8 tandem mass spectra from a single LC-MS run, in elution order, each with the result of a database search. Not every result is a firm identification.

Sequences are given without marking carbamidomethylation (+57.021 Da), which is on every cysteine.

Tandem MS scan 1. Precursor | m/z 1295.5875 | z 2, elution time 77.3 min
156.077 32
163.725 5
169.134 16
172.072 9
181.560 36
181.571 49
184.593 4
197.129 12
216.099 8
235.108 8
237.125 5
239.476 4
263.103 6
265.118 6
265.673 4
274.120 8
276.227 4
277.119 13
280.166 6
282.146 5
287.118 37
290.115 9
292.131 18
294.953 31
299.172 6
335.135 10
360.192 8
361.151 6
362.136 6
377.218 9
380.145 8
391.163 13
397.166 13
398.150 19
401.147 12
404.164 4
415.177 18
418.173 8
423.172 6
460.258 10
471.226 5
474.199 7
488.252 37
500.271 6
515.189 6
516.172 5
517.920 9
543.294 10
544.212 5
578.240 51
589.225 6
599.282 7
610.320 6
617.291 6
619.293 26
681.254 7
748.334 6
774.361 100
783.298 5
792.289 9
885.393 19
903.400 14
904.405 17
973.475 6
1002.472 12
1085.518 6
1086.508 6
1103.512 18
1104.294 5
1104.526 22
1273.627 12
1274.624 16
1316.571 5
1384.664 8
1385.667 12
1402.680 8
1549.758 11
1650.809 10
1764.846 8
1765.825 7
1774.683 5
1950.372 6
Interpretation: GNYTDFENTFQK[Acetyl]TVEPVYQMH (firm)
Explained peaks: {"156.077": "y1", "287.118": "y2", "415.177": "y3", "578.240": "y4", "774.361": "y6", "903.400": "y7", "1002.472": "y8", "1103.512": "y9", "1273.627": "y10", "172.072": "b2", "335.135": "b3", "397.166": "y3-H2O", "398.150": "y3-NH3", "885.393": "y7-H2O", "1085.518": "y9-H2O", "1384.664": "y11-NH3", "418.173": "b4-H2O", "681.254": "b6-NH3", "360.192": "int. PVY", "362.136": "int. YTD-H2O", "380.145": "int. YTD", "391.163": "int. FEN", "423.172": "int. YQM", "488.252": "int. PVYQ", "500.271": "int. K[Acetyl]TVE", "619.293": "int. PVYQM", "1274.624": "y10 iso1", "1385.667": "y11-NH3 iso1"}

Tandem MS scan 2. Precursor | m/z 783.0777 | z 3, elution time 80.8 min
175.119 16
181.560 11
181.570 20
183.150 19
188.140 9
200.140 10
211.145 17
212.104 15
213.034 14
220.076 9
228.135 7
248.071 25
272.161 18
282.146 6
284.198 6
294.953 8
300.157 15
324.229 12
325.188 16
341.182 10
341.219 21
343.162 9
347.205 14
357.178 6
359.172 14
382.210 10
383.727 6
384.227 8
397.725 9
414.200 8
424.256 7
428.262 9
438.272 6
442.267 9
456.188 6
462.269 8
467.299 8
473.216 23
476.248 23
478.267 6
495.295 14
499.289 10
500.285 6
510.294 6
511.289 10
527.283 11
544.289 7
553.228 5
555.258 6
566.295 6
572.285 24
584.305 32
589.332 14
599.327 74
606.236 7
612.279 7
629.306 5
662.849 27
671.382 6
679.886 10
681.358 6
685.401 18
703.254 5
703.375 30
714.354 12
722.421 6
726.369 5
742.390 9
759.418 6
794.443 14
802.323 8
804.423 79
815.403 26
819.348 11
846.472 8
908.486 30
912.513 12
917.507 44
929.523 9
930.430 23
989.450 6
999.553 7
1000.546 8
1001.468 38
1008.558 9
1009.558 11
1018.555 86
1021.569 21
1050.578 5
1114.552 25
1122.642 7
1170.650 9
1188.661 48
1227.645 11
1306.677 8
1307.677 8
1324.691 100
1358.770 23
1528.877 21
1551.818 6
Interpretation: SCPNFNVGIK[Acetyl]K[Acetyl]TLTNIETAR (good)
Explained peaks: {"175.119": "y1", "347.205": "y3", "476.248": "y4", "589.332": "y5", "703.375": "y6", "804.423": "y7", "917.507": "y8", "1018.555": "y9", "1188.661": "y10", "1358.770": "y11", "679.886": "y11^2+", "1528.877": "y13", "1050.578": "y18^2+", "248.071": "b2", "606.236": "b5", "819.348": "b7", "989.450": "b9", "1000.546": "y9-H2O", "1170.650": "y10-H2O", "703.254": "b6-NH3", "802.323": "b7-NH3", "220.076": "a2", "341.219": "int. GIK[Acetyl]", "357.178": "int. NIE", "359.172": "int. PNF", "384.227": "int. NVGI", "424.256": "int. K[Acetyl]K[Acetyl]T-H2O", "442.267": "int. K[Acetyl]K[Acetyl]T", "473.216": "int. PNFN", "572.285": "int. PNFNV", "629.306": "int. PNFNVG"}

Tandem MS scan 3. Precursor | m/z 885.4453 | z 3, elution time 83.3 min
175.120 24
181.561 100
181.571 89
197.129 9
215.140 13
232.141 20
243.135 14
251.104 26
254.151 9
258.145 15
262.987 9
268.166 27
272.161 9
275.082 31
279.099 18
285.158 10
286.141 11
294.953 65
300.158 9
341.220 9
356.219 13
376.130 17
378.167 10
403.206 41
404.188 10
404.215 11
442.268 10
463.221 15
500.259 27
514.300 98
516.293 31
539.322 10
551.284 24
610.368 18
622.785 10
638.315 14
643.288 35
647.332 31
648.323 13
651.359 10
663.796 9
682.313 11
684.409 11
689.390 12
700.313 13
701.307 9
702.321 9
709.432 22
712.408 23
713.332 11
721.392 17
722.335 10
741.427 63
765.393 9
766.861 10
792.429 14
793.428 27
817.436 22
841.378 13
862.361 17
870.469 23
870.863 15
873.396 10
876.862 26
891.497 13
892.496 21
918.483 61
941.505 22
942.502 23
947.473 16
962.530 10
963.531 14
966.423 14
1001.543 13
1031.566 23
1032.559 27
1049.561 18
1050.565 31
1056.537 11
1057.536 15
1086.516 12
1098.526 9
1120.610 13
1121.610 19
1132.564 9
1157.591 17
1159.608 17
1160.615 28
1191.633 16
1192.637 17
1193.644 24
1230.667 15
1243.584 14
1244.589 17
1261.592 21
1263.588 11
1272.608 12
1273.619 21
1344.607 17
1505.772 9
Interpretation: ELIYK[Acetyl]EEGQEYAQITK[Acetyl]MLGNGR (good)
Explained peaks: {"175.120": "y1", "232.141": "y2", "403.206": "y4", "516.293": "y5", "647.332": "y6", "817.436": "y7", "918.483": "y8", "1031.566": "y9", "1230.667": "y11", "243.135": "b2", "356.219": "b3", "689.390": "b5", "947.473": "b7", "1132.564": "b9", "1261.592": "b10", "1243.584": "b10-H2O", "622.785": "b10-NH3^2+", "215.140": "a2", "285.158": "int. LGN", "463.221": "int. YK[Acetyl]E", "1244.589": "b10-H2O iso1"}

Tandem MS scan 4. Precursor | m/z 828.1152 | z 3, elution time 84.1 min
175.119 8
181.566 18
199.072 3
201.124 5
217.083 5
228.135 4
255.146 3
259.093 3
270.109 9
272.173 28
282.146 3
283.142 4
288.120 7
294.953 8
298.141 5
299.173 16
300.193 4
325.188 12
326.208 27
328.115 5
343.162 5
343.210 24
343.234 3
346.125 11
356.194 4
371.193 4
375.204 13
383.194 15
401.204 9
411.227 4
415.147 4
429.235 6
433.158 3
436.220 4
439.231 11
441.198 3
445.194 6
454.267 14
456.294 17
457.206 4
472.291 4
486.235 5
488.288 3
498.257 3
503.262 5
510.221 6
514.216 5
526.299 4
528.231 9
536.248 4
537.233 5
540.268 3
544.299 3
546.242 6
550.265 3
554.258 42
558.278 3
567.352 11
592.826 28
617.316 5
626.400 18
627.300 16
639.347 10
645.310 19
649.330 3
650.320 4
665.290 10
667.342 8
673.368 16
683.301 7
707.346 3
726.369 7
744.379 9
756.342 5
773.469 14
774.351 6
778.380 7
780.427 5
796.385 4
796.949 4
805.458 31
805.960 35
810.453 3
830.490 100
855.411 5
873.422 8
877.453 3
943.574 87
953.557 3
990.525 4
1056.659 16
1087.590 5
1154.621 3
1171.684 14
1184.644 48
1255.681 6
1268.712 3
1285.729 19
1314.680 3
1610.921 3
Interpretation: VSEESLVEPGK[Acetyl]NDILGFK[Acetyl]IAPR (good)
Explained peaks: {"175.119": "y1", "272.173": "y2", "343.210": "y3", "456.294": "y4", "626.400": "y5", "773.469": "y6", "830.490": "y7", "943.574": "y8", "472.291": "y8^2+", "1056.659": "y9", "1171.684": "y10", "1285.729": "y11", "805.458": "y14^2+", "445.194": "b4", "645.310": "b6", "744.379": "b7", "873.422": "b8", "255.146": "y2-NH3", "1268.712": "y11-NH3", "796.949": "y14-NH3^2+", "298.141": "b3-H2O", "514.216": "b5-H2O", "627.300": "b6-H2O", "726.369": "b7-H2O", "855.411": "b8-H2O", "617.316": "a6", "199.072": "int. SE-H2O", "201.124": "int. SL", "217.083": "int. SE", "228.135": "int. GK[Acetyl]", "259.093": "int. EE", "300.193": "int. SLV", "325.188": "int. PGK[Acetyl]", "328.115": "int. SEE-H2O", "343.162": "int. NDI", "346.125": "int. SEE", "375.204": "int. GFK[Acetyl]", "383.194": "int. VEPG", "429.235": "int. ESLV", "433.158": "int. SEES", "439.231": "int. PGK[Acetyl]N", "457.206": "int. GK[Acetyl]ND", "488.288": "int. LGFK[Acetyl]", "554.258": "int. PGK[Acetyl]ND", "667.342": "int. PGK[Acetyl]NDI", "805.960": "y14^2+ iso1"}

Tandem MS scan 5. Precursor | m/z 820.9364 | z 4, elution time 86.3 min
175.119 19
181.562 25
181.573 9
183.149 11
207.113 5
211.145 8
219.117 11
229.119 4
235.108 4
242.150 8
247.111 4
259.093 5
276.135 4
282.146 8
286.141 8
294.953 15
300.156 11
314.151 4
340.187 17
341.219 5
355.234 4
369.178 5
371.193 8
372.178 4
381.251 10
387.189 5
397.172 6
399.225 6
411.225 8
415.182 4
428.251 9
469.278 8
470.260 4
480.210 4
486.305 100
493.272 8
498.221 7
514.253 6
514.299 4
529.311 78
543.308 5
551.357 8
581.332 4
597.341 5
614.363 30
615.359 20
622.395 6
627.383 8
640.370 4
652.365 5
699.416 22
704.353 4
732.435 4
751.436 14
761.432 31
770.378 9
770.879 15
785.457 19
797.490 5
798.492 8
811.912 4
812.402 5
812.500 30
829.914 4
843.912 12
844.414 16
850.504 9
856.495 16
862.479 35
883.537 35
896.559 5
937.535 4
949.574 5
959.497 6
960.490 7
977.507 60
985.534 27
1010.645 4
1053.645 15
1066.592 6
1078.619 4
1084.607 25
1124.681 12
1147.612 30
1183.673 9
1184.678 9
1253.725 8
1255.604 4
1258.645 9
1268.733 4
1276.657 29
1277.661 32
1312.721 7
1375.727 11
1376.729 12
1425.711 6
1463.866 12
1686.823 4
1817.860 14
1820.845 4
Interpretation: M[Oxidation]VGDSLIVHDATK[Acetyl]NFMPLEAK[Acetyl]ALK[Acetyl]PSGIR (fair)
Explained peaks: {"175.119": "y1", "529.311": "y5", "699.416": "y6", "812.500": "y7", "883.537": "y8", "1053.645": "y9", "1124.681": "y10", "1253.725": "y11", "1463.866": "y13", "732.435": "y13^2+", "581.332": "y15^3+", "247.111": "b2", "1255.604": "b12", "1425.711": "b13", "770.378": "b14^2+", "1686.823": "b15", "843.912": "b15^2+", "1817.860": "b16", "862.479": "y15-H2O^2+", "704.353": "b13-H2O^2+", "219.117": "a2", "276.135": "a3", "340.187": "int. PLE", "355.234": "int. K[Acetyl]AL", "371.193": "int. EAK[Acetyl]", "381.251": "int. LK[Acetyl]P", "411.225": "int. PLEA", "652.365": "int. PLEAK[Acetyl]A", "770.879": "b14^2+ iso1", "844.414": "b15^2+ iso1"}

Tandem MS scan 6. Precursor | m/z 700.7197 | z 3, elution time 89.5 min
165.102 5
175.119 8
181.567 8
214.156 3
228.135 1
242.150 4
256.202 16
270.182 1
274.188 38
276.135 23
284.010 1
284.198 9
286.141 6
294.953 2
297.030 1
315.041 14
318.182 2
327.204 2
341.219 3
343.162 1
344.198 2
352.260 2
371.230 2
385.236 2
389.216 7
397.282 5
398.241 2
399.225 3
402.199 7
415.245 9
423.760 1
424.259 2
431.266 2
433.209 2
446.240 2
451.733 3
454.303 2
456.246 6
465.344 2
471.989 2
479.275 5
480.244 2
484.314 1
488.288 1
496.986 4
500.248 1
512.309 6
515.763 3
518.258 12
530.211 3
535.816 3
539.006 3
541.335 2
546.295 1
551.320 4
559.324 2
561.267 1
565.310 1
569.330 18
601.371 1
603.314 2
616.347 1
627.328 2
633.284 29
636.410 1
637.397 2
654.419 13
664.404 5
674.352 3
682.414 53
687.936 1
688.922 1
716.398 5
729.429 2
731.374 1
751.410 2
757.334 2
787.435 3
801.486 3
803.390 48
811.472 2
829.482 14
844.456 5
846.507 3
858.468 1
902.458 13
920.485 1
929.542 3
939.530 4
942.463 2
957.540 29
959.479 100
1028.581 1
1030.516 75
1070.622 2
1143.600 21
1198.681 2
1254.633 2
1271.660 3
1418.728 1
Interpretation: K[Acetyl]ILDGIFQIAGVK[Acetyl]DEDVR (good)
Explained peaks: {"175.119": "y1", "274.188": "y2", "389.216": "y3", "518.258": "y4", "633.284": "y5", "803.390": "y6", "402.199": "y6^2+", "902.458": "y7", "451.733": "y7^2+", "959.479": "y8", "480.244": "y8^2+", "1030.516": "y9", "515.763": "y9^2+", "1143.600": "y10", "1271.660": "y11", "1418.728": "y12", "284.198": "b2", "397.282": "b3", "512.309": "b4", "569.330": "b5", "682.414": "b6", "829.482": "b7", "415.245": "b7^2+", "957.540": "b8", "479.275": "b8^2+", "1070.622": "b9", "535.816": "b9^2+", "1198.681": "b11", "500.248": "y4-H2O", "1254.633": "y11-NH3", "627.328": "y11-H2O^2+", "551.320": "b5-H2O", "664.404": "b6-H2O", "811.472": "b7-H2O", "939.530": "b8-H2O", "256.202": "a2", "484.314": "a4", "541.335": "a5", "654.419": "a6", "801.486": "a7", "929.542": "a8", "214.156": "int. QI-CO", "228.135": "int. AGV", "242.150": "int. QI", "270.182": "int. VK[Acetyl]", "276.135": "int. FQ", "286.141": "int. K[Acetyl]D", "318.182": "int. GIF", "327.204": "int. GVK[Acetyl]", "341.219": "int. IAGV", "398.241": "int. AGVK[Acetyl]", "399.225": "int. ILDG", "433.209": "int. DGIF", "446.240": "int. GIFQ", "530.211": "int. K[Acetyl]DED"}

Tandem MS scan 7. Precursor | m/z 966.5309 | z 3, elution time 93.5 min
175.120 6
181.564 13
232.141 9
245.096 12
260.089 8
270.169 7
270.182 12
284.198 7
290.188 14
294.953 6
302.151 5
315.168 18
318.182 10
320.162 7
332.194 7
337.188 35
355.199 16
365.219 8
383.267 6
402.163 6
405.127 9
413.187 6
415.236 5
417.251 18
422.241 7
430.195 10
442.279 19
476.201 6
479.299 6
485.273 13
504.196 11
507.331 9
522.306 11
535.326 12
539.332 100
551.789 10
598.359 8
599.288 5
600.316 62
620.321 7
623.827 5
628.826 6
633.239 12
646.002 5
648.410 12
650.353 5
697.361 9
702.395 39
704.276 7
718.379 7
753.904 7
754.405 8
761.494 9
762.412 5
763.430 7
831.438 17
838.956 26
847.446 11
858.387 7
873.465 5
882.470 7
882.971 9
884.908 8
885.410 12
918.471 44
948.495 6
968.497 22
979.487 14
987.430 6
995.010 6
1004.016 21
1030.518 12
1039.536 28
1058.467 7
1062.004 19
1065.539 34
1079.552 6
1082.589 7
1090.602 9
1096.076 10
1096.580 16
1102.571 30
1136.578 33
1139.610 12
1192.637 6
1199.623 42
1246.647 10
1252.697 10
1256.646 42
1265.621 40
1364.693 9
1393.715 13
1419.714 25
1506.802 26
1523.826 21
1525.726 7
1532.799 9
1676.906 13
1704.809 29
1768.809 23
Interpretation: FATLGIDPPK[Acetyl]GILLYGPPGTGK[Acetyl]TLCAR (good)
Explained peaks: {"175.120": "y1", "620.321": "y5", "847.446": "y7", "948.495": "y8", "1102.571": "y10", "551.789": "y10^2+", "1199.623": "y11", "600.316": "y11^2+", "1256.646": "y12", "628.826": "y12^2+", "1419.714": "y13", "1532.799": "y14", "1090.602": "y20^2+", "320.162": "b3", "718.379": "b7", "1082.589": "b10", "1139.610": "b11", "1252.697": "b12", "302.151": "b3-H2O", "415.236": "b4-H2O", "284.198": "int. LGI", "365.219": "int. PPK[Acetyl]", "422.241": "int. PPK[Acetyl]G", "535.326": "int. PPK[Acetyl]GI", "648.410": "int. PPK[Acetyl]GIL"}

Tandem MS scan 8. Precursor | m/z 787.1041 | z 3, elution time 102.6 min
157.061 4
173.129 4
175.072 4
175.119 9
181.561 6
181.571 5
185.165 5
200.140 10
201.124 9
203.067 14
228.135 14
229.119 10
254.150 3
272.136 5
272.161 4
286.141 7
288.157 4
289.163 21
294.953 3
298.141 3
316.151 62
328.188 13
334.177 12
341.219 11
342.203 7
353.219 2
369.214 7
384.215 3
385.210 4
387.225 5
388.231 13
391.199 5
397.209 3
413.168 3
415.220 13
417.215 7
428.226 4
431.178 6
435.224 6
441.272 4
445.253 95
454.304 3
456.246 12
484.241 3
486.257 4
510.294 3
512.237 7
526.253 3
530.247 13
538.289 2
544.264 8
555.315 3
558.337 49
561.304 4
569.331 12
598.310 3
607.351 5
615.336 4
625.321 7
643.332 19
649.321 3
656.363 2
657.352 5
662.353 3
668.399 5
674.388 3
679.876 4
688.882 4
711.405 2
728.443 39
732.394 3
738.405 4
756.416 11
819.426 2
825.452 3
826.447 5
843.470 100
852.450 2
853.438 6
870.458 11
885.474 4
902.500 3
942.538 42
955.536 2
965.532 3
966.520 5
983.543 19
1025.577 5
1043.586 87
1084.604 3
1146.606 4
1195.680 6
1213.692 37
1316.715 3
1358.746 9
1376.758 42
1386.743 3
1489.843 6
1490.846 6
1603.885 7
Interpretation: SDLVDLLNIYK[Acetyl]TVDK[Acetyl]IGVNR (good)
Explained peaks: {"175.119": "y1", "289.163": "y2", "388.231": "y3", "445.253": "y4", "558.337": "y5", "728.443": "y6", "843.470": "y7", "942.538": "y8", "1043.586": "y9", "1213.692": "y10", "607.351": "y10^2+", "1376.758": "y11", "688.882": "y11^2+", "1489.843": "y12", "1603.885": "y13", "203.067": "b2", "316.151": "b3", "415.220": "b4", "530.247": "b5", "643.332": "b6", "756.416": "b7", "870.458": "b8", "983.543": "b9", "1146.606": "b10", "1316.715": "b11", "272.136": "y2-NH3", "428.226": "y4-NH3", "825.452": "y7-H2O", "826.447": "y7-NH3", "1025.577": "y9-H2O", "1195.680": "y10-H2O", "1358.746": "y11-H2O", "679.876": "y11-H2O^2+", "298.141": "b3-H2O", "397.209": "b4-H2O", "512.237": "b5-H2O", "625.321": "b6-H2O", "738.405": "b7-H2O", "852.450": "b8-H2O", "853.438": "b8-NH3", "965.532": "b9-H2O", "966.520": "b9-NH3", "175.072": "a2", "288.157": "a3", "387.225": "a4", "615.336": "a6", "173.129": "int. TV-CO", "200.140": "int. LN-CO", "201.124": "int. TV", "228.135": "int. LN", "229.119": "int. DL", "254.150": "int. K[Acetyl]T-H2O", "272.161": "int. K[Acetyl]T", "286.141": "int. DK[Acetyl]", "328.188": "int. DLV", "334.177": "int. YK[Acetyl]", "341.219": "int. LLN", "342.203": "int. DLL", "385.210": "int. VDK[Acetyl]", "391.199": "int. NIY", "417.215": "int. YK[Acetyl]T-H2O", "435.224": "int. YK[Acetyl]T", "441.272": "int. LVDL", "454.304": "int. LLNI", "456.246": "int. DLLN", "486.257": "int. K[Acetyl]TVD", "561.304": "int. NIYK[Acetyl]", "1490.846": "y12 iso1"}

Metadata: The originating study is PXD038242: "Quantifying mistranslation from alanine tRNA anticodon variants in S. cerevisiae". Biological source: Saccharomyces cerevisiae. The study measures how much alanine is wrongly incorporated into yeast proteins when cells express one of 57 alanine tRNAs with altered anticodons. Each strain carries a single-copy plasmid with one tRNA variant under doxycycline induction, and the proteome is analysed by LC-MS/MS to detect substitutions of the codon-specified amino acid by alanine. Recorded for this sample: material: cells; medium: medium lacking leucine and uracil. Proteins were digested with trypsin. The measurements used Orbitrap Eclipse as the mass spectrometer and HCD for fragmentation.